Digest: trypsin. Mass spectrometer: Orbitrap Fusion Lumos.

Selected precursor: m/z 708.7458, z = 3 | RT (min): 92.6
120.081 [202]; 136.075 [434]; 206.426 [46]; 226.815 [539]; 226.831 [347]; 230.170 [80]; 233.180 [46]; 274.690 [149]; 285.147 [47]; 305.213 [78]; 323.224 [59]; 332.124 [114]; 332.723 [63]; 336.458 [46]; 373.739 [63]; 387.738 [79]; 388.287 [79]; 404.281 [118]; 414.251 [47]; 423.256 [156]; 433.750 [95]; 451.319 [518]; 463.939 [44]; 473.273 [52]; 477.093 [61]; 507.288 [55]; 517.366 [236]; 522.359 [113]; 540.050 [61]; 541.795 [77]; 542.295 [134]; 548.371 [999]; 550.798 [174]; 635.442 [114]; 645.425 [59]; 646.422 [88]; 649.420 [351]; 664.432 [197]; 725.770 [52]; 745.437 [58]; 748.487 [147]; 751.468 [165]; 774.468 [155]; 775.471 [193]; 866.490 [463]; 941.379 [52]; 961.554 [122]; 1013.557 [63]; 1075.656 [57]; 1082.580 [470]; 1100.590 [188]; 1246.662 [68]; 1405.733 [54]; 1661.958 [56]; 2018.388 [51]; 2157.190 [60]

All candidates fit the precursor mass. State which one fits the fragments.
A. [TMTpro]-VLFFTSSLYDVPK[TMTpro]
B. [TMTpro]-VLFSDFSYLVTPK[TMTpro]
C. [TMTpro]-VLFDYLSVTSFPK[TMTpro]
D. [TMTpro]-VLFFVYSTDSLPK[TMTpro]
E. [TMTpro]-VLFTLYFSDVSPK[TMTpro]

[TMTpro]-VLFSDFSYLVTPK[TMTpro], listed as B.

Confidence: 99%
Annotation:
120.08: immonium F
136.08: immonium Y
274.69: y2++
305.21: whole tag
404.28: b1
451.32: y1
517.37: b2
548.37: y2
646.42: b3-H2O
649.42: y3
664.43: b3
748.49: y4
751.47: b4
866.49: b5
1013.56: b6
1082.58: b7-H2O
1100.59: b7